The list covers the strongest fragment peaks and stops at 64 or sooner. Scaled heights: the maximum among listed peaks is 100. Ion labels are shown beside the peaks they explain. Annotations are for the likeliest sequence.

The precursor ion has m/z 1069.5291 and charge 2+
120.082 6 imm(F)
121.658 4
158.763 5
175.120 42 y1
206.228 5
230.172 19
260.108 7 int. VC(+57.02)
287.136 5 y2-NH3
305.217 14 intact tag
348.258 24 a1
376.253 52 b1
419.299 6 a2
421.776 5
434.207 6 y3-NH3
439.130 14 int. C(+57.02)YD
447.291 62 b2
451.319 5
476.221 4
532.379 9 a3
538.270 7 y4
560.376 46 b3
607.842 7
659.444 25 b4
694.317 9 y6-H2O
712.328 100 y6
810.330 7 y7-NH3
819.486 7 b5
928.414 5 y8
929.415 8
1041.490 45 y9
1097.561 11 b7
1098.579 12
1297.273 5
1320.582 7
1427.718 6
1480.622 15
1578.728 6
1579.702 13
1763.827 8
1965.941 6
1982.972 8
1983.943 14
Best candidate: (+304.21)-AAIVC(+57.02)YDLTDSSSFER, 99%
Chemical formula: C86[13C]7H145N21[15N]2O32S | Precursor error: +5.3 ppm | Bonds covered: 10 of 15 | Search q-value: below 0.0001

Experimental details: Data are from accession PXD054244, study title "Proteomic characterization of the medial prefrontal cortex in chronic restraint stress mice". Sample from Mus musculus. Sample details: material: medial prefrontal cortex. Protein cleavage by trypsin. The instrument used was Orbitrap Fusion Lumos.